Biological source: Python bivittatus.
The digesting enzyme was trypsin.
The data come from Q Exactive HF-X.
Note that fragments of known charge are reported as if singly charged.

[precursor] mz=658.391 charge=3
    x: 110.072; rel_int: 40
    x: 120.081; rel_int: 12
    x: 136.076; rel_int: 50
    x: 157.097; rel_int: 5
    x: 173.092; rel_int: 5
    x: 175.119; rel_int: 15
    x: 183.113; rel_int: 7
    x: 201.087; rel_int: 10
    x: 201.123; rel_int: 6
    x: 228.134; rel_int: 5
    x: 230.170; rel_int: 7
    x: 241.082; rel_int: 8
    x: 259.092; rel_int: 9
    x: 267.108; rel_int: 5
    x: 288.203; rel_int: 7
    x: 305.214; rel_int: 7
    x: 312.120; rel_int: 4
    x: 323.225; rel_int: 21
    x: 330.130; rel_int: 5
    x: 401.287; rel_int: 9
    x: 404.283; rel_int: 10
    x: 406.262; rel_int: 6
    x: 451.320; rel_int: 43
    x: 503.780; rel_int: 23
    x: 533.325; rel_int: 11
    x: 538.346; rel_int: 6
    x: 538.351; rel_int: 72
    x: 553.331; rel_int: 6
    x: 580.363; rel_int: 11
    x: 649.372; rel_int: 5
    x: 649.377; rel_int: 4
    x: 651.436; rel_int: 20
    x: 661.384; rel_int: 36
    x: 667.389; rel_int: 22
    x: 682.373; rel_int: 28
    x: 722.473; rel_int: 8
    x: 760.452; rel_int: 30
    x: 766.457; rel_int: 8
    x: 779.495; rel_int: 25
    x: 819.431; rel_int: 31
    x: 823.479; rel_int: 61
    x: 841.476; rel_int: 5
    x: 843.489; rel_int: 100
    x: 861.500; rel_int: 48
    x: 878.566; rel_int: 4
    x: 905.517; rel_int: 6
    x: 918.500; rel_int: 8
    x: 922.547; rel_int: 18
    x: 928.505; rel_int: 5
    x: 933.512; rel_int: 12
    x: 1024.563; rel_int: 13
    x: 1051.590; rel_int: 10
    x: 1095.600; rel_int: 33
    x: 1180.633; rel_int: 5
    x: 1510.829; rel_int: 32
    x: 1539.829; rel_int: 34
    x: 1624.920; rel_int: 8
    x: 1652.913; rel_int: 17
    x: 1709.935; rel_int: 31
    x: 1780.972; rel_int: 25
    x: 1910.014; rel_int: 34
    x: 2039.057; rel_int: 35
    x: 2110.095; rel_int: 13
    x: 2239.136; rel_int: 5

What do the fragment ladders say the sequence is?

Given a precursor m/z of 658.391 and a charge of 3+, the neutral mass equals 1972.151 Da.

With water plus a proton (19.018) as the starting point, the y ladder from the C-terminus reads:
y1 451.320: +432.302 = K(+304.21)
y2 538.351: +87.031 = S
y3 651.436: +113.085 = L/I
y4 722.473: +71.037 = A
y5 779.495: +57.022 = G
y6 878.566: +99.071 = V
End of the y ladder to MH+: 1094.59 = unidentified residues

Starting from a proton (1.007), the b series reads from the N-terminus:
b1 404.283: +403.276 = V with the terminal +304.21
b2 533.325: +129.042 = E
b3 661.384: +128.059 = Q
b4 760.452: +99.068 = V
b5 861.500: +101.048 = T
b6 1024.563: +163.063 = Y
b7 1095.600: +71.037 = A

Matched to [TMTpro]-VEQVTYAVGALSK[TMTpro], 1972.149 Da calc. Telling L from I takes more than these masses.

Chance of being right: 0.99
Ion assignments:
136.076  imm(Y)
157.097  int(VG)
183.113  int(VT-H2O)
201.123  int(VT)
228.134  int(QV)
305.214  tag ion
404.283  b1
451.320  y1
533.325  b2
538.351  y2
651.436  y3
661.384  b3
722.473  y4
760.452  b4
779.495  y5
843.489  b5-H2O
861.500  b5
878.566  y6
1024.563  b6
1095.600  b7